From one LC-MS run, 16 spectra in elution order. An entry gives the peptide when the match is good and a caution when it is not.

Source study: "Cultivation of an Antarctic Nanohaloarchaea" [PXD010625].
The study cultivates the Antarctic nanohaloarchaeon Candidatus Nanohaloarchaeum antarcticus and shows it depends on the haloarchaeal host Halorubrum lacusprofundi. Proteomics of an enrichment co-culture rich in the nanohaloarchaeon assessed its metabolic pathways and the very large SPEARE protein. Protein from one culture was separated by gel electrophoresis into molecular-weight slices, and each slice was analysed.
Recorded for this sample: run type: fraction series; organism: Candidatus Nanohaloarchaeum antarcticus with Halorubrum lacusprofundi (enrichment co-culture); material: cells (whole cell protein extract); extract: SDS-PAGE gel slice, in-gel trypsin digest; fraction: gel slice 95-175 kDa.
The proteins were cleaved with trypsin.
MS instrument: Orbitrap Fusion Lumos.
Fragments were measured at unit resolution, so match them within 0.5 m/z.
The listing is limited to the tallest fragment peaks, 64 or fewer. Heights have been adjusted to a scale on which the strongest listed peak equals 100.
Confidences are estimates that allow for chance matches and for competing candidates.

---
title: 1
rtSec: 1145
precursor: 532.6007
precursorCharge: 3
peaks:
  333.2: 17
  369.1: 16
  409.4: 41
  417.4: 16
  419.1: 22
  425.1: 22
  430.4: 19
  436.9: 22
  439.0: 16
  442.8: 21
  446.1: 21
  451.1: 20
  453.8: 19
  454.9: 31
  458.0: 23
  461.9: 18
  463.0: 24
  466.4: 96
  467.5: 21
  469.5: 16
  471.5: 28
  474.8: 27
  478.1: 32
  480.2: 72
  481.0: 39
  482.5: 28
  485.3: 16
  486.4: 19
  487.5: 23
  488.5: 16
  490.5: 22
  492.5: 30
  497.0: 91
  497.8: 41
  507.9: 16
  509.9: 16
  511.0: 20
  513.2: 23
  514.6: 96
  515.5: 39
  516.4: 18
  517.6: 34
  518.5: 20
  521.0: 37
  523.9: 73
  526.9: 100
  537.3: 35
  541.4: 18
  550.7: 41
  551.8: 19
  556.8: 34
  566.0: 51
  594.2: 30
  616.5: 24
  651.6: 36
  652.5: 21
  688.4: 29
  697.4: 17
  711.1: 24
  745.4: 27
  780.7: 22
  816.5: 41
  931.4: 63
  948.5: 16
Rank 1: SRDVTEGADKAPH[+57.0215]R - about even / SRDVTEGADK[+57.0215]APHR - less likely
Localization is not certain.
Marked peaks for the first candidate: 333.2 y5^2 | 369.1 y2 | 454.9 y8^2 | 466.4 y3 | 467.5 y3 isotope | 526.9 parent-H2O^3 | 537.3 y4 | 541.4 b5-H2O | 566.0 b11^2 | 688.4 b6 | 745.4 b7 | 816.5 b8 | 931.4 b9

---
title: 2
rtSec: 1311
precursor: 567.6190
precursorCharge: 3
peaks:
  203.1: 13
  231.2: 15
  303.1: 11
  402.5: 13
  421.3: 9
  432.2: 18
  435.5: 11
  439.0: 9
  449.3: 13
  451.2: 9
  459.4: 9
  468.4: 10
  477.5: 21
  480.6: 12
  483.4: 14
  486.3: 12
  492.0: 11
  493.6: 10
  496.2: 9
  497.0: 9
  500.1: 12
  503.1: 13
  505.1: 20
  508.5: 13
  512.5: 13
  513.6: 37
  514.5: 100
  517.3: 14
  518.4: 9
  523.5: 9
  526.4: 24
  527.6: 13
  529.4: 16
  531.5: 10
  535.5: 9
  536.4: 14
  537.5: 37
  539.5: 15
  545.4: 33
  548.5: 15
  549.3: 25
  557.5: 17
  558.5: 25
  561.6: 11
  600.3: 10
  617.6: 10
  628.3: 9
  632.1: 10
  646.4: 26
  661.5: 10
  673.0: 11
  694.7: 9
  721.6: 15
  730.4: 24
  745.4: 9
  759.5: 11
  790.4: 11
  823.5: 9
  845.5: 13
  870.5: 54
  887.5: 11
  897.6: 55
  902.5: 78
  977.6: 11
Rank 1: no peptide assigned

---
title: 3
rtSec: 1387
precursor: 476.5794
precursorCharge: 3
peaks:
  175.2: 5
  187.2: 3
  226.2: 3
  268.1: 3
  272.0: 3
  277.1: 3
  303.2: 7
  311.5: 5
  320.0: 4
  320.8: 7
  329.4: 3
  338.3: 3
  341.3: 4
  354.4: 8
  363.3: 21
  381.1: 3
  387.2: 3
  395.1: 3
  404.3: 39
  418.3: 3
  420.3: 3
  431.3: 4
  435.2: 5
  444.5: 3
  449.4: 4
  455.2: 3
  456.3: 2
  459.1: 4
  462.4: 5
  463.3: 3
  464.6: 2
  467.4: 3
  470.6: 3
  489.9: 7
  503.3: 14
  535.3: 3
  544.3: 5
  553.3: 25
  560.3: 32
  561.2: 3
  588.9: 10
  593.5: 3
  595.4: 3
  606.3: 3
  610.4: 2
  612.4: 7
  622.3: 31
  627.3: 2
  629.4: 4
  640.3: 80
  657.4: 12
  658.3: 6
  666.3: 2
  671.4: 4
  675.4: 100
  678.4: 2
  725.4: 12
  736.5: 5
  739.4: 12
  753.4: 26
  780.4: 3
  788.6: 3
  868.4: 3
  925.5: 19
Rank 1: SPRPDSLN[+0.9840]GVTQR - almost certain
Modified residues: deamidation on N8; Molecular formula: C58H98N20O22
Marked peaks: 175.2 y1 | 303.2 y2 | 320.8 b6^2 | 338.3 y6^2 | 341.3 b3 | 387.2 y3-NH3 | 404.3 y3 | 503.3 y4 | 544.3 y10^2 | 553.3 b5 | 560.3 y5 | 561.2 y5 isotope | 622.3 y11^2 | 627.3 b12^2 | 640.3 b6 | 657.4 y6-H2O | 675.4 y6 | 725.4 a7 | 753.4 b7 | 788.6 y7 | 868.4 b8 | 925.5 b9

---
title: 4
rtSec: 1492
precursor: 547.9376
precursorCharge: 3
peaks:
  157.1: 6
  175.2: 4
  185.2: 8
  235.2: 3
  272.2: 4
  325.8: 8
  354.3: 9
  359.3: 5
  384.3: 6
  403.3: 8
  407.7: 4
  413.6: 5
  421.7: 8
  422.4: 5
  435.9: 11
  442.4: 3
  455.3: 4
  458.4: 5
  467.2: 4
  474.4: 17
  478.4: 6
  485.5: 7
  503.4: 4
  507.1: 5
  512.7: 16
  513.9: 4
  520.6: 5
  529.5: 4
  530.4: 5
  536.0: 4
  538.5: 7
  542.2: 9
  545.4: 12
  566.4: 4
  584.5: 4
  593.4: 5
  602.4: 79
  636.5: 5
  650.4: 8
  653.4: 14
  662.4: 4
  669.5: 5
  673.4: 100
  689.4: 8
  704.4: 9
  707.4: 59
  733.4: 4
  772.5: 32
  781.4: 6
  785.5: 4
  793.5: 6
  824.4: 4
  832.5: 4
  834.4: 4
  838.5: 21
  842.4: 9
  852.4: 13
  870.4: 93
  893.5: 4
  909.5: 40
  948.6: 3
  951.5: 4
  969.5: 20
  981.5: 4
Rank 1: HPATAD[+57.0215]GYVAGAAVER - more likely than not
Marked peaks: 157.1 y1-H2O | 175.2 y1 | 235.2 b2 | 325.8 b6^2 | 354.3 b7^2 | 403.3 y3 | 435.9 b8^2 | 474.4 y4 | 478.4 b5 | 485.5 b9^2 | 542.2 parent-H2O^3 | 545.4 y5 | 602.4 y6 | 650.4 b6 | 673.4 y7 | 689.4 b7-H2O | 704.4 y14^2 | 707.4 b7 | 772.5 y8 | 842.4 a8 | 852.4 b8-H2O | 870.4 b8 | 951.5 b9-H2O | 969.5 b9

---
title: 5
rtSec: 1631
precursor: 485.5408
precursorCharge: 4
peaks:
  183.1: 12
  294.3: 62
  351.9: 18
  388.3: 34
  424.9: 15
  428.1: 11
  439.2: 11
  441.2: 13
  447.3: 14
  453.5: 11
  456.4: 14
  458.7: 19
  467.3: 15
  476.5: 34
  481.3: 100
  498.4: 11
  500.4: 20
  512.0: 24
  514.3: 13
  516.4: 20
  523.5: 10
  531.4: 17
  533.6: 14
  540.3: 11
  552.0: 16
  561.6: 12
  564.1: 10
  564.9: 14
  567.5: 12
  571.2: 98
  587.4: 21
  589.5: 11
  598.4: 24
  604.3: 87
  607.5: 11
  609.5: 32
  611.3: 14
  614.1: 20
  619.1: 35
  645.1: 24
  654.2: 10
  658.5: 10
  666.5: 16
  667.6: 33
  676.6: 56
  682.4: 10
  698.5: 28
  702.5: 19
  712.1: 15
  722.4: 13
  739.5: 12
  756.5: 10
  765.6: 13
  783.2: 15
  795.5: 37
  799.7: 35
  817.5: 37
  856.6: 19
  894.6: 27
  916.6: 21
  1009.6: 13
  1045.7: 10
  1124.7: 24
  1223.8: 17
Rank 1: KVLSRPLVEVDDAKGLAK picked at isotope +1 - almost certain
Modified residues: none; Molecular formula: C86H152N24O26
Marked peaks: 294.3 y6^2 | 351.9 y7^2 | 388.3 y4 | 458.7 y9^2 | 498.4 y5-H2O | 512.0 b9^2 | 516.4 y5 | 523.5 y10^2 | 561.6 b10^2 | 567.5 b5-NH3 | 571.2 y16^3 | 587.4 y6 | 604.3 y17^3 | 619.1 b11^2 | 667.6 b12-H2O^2 | 676.6 b12^2 | 702.5 y7 | 712.1 b13^2 | 795.5 b15-H2O^2 | 799.7 y15^2 | 817.5 y8 | 916.6 y9 | 1045.7 y10

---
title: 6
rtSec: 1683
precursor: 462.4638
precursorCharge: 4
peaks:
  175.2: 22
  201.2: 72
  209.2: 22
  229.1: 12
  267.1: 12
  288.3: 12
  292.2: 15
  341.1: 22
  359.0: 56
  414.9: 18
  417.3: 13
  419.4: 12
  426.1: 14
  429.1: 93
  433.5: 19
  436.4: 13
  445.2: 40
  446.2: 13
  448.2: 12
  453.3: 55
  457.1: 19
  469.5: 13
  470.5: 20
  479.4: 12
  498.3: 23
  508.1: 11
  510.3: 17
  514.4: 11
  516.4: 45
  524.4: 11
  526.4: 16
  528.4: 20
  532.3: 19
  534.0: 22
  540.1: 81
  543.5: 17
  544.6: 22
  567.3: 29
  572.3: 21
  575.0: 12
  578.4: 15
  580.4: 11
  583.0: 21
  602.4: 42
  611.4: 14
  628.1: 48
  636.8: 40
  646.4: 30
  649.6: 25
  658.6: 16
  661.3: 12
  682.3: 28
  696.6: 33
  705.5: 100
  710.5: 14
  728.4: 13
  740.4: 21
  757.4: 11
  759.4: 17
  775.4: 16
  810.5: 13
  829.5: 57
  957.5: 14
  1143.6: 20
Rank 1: DLAHHEWKFDNYDR picked at isotope +1 - almost certain
Modified residues: none; Molecular formula: C83H112N24O25
Marked peaks: 175.2 y1 | 201.2 a2 | 229.1 b2 | 445.2 b7^2 | 453.3 y3 | 479.4 y7^2 | 516.4 y11^3 | 540.1 y12^3 | 567.3 y4 | 572.3 y8^2 | 583.0 b9^2 | 636.8 y9^2 | 682.3 y5 | 705.5 y10^2 | 829.5 y6 | 957.5 y7 | 1143.6 y8

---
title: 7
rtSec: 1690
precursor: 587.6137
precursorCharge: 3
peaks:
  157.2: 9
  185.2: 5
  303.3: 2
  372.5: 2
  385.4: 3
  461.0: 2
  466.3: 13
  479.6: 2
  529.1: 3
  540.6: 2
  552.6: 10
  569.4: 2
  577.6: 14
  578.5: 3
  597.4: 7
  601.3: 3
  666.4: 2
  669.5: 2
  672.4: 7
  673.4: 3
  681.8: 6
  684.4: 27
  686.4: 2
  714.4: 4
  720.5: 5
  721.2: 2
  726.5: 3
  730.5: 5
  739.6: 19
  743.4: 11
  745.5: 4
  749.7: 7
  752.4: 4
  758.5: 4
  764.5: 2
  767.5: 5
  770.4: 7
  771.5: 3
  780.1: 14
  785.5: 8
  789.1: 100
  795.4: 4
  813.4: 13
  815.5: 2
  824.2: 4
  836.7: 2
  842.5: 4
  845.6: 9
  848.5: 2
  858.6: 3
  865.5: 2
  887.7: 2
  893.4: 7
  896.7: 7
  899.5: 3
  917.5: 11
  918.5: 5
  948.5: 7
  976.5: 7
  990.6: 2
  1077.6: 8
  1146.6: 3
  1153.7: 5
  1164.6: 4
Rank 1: unknown

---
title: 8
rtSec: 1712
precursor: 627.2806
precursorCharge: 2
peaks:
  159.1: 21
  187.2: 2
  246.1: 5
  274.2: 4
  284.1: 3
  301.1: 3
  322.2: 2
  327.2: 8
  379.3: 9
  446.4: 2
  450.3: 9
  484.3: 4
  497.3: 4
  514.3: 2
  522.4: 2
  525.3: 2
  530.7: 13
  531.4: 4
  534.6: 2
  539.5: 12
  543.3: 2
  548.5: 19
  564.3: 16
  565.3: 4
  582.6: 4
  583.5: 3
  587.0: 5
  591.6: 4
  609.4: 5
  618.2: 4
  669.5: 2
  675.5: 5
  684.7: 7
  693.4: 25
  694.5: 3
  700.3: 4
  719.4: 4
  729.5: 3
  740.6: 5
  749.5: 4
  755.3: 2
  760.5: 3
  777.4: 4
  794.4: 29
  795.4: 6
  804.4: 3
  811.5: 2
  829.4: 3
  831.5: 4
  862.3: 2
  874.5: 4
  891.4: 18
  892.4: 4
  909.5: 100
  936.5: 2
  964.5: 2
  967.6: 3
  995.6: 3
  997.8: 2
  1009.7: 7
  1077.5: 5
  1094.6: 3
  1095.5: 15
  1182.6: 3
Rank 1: ASWN[+0.9840]TENAGFR - highly likely
Modified residues: deamidation on N4; Molecular formula: C54H76N16O19
Marked peaks: 322.2 y2 | 327.2 b3-H2O | 379.3 y3 | 450.3 y4 | 539.5 y9-H2O^2 | 543.3 b5-H2O | 548.5 y9^2 | 564.3 y5 | 565.3 y5 isotope | 675.5 y6-H2O | 693.4 y6 | 694.5 y6 isotope | 777.4 y7-NH3 | 794.4 y7 | 795.4 y7 isotope | 804.4 b7 | 891.4 y8-H2O | 909.5 y8 | 1077.5 y9-H2O | 1095.5 y9 | 1182.6 y10

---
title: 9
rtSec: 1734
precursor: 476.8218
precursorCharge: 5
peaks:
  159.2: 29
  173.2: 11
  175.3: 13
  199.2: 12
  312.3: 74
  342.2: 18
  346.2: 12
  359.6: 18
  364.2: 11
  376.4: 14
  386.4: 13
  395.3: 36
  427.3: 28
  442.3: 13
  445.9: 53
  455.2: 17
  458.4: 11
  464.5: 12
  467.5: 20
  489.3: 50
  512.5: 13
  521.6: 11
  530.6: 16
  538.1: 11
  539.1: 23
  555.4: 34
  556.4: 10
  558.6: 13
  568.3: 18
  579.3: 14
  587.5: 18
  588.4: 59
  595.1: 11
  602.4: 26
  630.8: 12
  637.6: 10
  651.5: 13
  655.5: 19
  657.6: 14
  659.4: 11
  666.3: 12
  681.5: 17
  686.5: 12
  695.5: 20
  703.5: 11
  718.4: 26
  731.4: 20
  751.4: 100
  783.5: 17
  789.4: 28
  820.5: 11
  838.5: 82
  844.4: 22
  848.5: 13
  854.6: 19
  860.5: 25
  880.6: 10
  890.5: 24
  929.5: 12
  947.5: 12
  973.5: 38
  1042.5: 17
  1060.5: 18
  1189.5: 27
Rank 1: IGFHPEYESENWTAYKDHR picked at isotope +1 - almost certain
Modified residues: none; Molecular formula: C108H147N29O33
Marked peaks: 159.2 imm(W) | 175.3 y1 | 312.3 y2 | 395.3 y6^2 | 427.3 y3 or a4 | 445.9 y7^2 | 455.2 b4 | 555.4 y4 | 556.4 y4 isotope | 681.5 b6 | 718.4 y5 | 789.4 y6 | 844.4 b7 | 890.5 y7 | 973.5 b8 | 1042.5 b9-H2O | 1060.5 b9 | 1189.5 b10

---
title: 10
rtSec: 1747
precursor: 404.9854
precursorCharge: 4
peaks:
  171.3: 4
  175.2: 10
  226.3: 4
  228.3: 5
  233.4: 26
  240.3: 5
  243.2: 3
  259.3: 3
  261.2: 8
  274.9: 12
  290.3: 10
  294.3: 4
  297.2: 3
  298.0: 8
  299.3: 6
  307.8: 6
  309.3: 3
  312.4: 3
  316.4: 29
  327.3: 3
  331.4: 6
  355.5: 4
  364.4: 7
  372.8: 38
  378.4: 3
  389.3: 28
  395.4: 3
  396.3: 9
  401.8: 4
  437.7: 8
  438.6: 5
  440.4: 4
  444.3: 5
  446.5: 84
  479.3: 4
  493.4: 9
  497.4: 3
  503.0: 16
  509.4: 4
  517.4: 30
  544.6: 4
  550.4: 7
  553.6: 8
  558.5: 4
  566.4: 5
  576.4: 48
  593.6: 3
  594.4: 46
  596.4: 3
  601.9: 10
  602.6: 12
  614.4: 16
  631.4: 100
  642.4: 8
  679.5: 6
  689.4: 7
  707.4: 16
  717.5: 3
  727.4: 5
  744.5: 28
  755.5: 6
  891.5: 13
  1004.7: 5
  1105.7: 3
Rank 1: EGVKPTLFINKVDR picked at isotope +1 - almost certain
Modified residues: none; Molecular formula: C73H122N20O21
Marked peaks: 175.2 y1 | 259.3 y4^2 | 290.3 y2 | 316.4 y5^2 | 372.8 y6^2 | 389.3 y3 | 396.3 b4-H2O | 446.5 y7^2 | 493.4 b9^2 or b5-H2O | 503.0 y8^2 | 517.4 y4 | 550.4 b10^2 | 553.6 y9^2 | 594.4 b6-H2O | 601.9 y10^2 | 614.4 y5-NH3 or b11^2 | 631.4 y5 | 707.4 b7-H2O | 744.5 y6 | 891.5 y7 | 1004.7 y8 | 1105.7 y9

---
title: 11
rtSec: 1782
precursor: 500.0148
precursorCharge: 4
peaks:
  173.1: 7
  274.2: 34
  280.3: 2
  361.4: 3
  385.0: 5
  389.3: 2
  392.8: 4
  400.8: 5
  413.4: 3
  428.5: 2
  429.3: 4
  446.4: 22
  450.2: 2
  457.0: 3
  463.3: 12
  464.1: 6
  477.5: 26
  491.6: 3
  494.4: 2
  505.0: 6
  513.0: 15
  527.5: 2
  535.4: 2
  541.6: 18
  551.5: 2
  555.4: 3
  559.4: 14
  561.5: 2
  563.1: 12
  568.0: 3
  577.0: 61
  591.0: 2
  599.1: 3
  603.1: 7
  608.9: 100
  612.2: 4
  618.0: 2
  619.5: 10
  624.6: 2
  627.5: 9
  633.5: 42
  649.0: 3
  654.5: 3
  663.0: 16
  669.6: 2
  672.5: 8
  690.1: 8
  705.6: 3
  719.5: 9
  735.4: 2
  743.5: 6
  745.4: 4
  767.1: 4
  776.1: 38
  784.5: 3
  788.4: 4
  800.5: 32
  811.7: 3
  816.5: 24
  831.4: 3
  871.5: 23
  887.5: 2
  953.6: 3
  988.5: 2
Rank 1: TAPFRDATGAHAGALLGDVR picked at isotope +1 - almost certain
Modified residues: none; Molecular formula: C86H138N28O27
Marked peaks: 173.1 b2 | 274.2 y2 | 389.3 y3 | 400.8 y8^2 | 429.3 y4-NH3 | 446.4 y4 | 505.0 y10^2 | 559.4 y5 | 563.1 b11^2 | 599.1 b12^2 | 608.9 y18^3 | 619.5 y13^2 | 627.5 b13^2 | 663.0 b14^2 | 672.5 y6 | 719.5 b15^2 | 743.5 y7 | 776.1 b16^2 | 800.5 y8 | 871.5 y9 | 988.5 b10

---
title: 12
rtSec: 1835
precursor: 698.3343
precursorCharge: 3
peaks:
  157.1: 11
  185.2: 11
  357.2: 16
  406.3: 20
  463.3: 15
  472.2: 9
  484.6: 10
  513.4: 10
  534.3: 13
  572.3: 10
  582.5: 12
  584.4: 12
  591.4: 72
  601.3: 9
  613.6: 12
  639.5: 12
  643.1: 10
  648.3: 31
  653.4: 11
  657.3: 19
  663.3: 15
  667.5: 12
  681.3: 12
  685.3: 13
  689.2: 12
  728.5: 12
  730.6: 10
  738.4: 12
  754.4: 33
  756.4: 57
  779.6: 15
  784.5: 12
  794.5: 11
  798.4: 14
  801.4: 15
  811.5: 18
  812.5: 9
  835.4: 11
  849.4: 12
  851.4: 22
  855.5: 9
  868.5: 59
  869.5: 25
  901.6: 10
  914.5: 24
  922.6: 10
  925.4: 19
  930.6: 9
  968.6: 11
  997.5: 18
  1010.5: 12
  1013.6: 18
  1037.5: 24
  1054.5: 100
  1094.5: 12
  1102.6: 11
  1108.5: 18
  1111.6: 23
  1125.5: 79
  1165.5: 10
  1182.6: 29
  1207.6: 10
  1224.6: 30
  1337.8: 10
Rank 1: ALD[+57.0215]ADGGVLVAGENYGQGSSR - more likely than not / ALDAD[+57.0215]GGVLVAGENYGQGSSR - less likely
Localization is not certain.
Marked peaks for the first candidate: 185.2 b2 | 357.2 b3 | 406.3 y4 | 534.3 y5 | 572.3 a6 | 591.4 y6 | 613.6 b13^2 | 657.3 b7 | 728.5 a8 | 738.4 b8-H2O or y15-H2O^2 | 754.4 y7 | 756.4 b8 | 851.4 y8-NH3 or b9-H2O | 868.5 y8 | 968.6 b10 | 997.5 y9 | 1037.5 y10-NH3 | 1054.5 y10 | 1108.5 y11-NH3 | 1125.5 y11 | 1207.6 y12-NH3 or b13-H2O | 1224.6 y12 | 1337.8 y13

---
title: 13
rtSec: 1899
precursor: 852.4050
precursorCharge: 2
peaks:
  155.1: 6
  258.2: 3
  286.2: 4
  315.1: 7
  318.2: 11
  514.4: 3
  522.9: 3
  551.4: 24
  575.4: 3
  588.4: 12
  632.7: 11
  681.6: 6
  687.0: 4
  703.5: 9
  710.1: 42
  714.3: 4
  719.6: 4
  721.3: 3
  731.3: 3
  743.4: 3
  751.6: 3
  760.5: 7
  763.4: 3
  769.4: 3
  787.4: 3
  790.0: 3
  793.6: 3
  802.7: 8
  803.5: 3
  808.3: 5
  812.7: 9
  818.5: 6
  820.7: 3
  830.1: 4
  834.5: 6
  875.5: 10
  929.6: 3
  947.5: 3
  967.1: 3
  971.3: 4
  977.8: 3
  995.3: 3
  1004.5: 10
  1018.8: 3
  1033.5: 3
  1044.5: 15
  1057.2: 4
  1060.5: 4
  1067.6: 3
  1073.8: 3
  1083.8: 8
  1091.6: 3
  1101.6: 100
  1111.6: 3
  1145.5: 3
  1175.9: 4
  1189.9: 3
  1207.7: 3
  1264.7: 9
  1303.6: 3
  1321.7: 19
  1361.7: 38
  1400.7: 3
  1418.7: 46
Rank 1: VWPGYPEDD[+57.0215]GTGVVR - about even / VWPGYPED[+57.0215]DGTGVVR - less likely / VWPGYPE[+57.0215]DDGTGVVR - less likely
Localization is not certain.
Marked peaks for the first candidate: 258.2 a2 | 286.2 b2 | 514.4 y5-NH3 | 551.4 y10^2 | 575.4 a5 | 588.4 y6 | 632.7 y11^2 | 710.1 y13^2 | 743.4 y7-NH3 | 760.5 y7 | 875.5 y8 | 1004.5 y9 | 1101.6 y10 | 1264.7 y11 | 1321.7 y12 | 1400.7 y13-H2O | 1418.7 y13

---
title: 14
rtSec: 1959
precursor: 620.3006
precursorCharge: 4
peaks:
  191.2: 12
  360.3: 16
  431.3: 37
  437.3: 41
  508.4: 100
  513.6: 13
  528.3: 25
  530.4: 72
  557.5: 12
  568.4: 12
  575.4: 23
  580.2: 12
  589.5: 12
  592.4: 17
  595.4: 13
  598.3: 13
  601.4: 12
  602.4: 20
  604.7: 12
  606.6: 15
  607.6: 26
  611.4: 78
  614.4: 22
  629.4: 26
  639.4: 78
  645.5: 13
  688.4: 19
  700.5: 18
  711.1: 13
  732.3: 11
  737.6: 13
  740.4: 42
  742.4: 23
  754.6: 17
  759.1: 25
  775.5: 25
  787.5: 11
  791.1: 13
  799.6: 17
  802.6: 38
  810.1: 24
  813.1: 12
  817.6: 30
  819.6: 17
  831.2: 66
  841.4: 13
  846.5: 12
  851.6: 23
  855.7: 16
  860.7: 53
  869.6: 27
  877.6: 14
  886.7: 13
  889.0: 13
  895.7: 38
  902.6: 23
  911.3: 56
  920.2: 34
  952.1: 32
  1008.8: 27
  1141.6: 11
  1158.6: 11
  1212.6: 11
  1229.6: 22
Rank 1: AFDKLLEGSGDREMSTTMAYVR picked at isotope +1 - almost certain
Modified residues: none; Molecular formula: C105H169N29O36S2
Marked peaks: 191.2 a2 | 437.3 y3 | 508.4 y4 | 530.4 y9^2 | 575.4 b5 | 639.4 y5 | 645.5 b12^2 | 688.4 b6 | 740.4 y6 | 759.1 y13^2 | 775.5 b14^2 | 799.6 b7-H2O | 802.6 y14^2 | 810.1 b15-H2O^2 | 817.6 b7 | 831.2 y15^2 | 841.4 y7 | 869.6 b16^2 | 895.7 y16^2 | 911.3 b17-H2O^2 | 920.2 b17^2 | 952.1 y17^2 | 1008.8 y18^2

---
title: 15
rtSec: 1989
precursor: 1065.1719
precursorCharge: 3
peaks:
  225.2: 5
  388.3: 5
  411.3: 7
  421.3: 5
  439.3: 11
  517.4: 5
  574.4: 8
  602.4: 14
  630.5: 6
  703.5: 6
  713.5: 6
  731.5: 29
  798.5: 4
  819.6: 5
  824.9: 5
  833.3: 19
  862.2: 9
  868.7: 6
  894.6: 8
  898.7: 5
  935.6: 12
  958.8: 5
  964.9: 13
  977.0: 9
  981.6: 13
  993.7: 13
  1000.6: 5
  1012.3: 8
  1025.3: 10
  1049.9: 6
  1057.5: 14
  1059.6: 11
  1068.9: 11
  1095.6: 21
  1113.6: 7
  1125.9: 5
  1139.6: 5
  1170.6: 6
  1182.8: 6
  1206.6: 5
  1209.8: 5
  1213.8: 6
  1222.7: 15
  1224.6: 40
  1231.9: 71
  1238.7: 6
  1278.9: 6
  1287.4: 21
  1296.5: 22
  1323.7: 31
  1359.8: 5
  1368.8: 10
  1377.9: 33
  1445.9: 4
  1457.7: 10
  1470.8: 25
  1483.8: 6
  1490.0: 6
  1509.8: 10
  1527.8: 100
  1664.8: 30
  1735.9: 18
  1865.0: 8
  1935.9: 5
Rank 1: TLSHYEPNDLSAEAHGFVENSYTSGLTPR picked at isotope +1 - almost certain
Modified residues: none; Molecular formula: C139H206N38O49
Marked peaks: 411.3 a4 | 421.3 b4-H2O | 439.3 b4 | 574.4 a5 | 602.4 b5 | 630.5 y6 | 703.5 a6 | 731.5 y7 | 833.3 y15^2 or b15^2 | 862.2 b16^2 | 868.7 y16^2 | 894.6 y8 | 935.6 b17^2 | 964.9 y26^3 | 981.6 y9 | 993.7 y27^3 | 1012.3 y19^2 | 1049.9 b19^2 | 1057.5 b9 | 1068.9 y20^2 | 1095.6 y10 | 1170.6 b10 | 1206.6 y11-H2O | 1222.7 b22-H2O^2 or y23-H2O^2 | 1224.6 y11 | 1231.9 y23^2 or b22^2 | 1287.4 y24-H2O^2 | 1296.5 y24^2 | 1323.7 y12 | 1368.8 y25-H2O^2 | 1377.9 y25^2 | 1457.7 b13 | 1470.8 y13 | 1490.0 y27^2 | 1509.8 b28^2 or y14-H2O | 1527.8 y14 | 1664.8 y15 | 1735.9 y16 | 1865.0 y17 | 1935.9 y18

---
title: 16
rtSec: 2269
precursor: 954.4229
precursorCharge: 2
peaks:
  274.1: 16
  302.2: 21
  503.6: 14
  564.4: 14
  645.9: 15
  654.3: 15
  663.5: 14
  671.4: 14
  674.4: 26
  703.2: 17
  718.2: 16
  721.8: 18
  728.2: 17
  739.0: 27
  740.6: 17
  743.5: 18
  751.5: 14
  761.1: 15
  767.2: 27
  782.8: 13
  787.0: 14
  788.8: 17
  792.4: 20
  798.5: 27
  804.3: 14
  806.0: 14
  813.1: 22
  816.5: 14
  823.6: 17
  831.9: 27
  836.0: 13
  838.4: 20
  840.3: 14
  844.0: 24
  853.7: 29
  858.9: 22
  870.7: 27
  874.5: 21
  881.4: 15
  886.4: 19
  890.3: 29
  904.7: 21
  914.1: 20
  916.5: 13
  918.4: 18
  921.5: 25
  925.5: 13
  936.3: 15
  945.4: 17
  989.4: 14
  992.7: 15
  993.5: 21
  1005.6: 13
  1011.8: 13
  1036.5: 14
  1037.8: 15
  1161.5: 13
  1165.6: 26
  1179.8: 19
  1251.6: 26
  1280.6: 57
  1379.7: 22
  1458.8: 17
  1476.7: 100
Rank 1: DWEPVDEDEEVFELR picked at isotope +1 - almost certain
Modified residues: none; Molecular formula: C84H119N19O32
Marked peaks: 302.2 b2 | 564.4 y4 | 663.5 y5 | 739.0 y12^2 | 792.4 y6 | 921.5 y7 | 1036.5 y8 | 1165.6 y9 | 1280.6 y10 | 1379.7 y11 | 1476.7 y12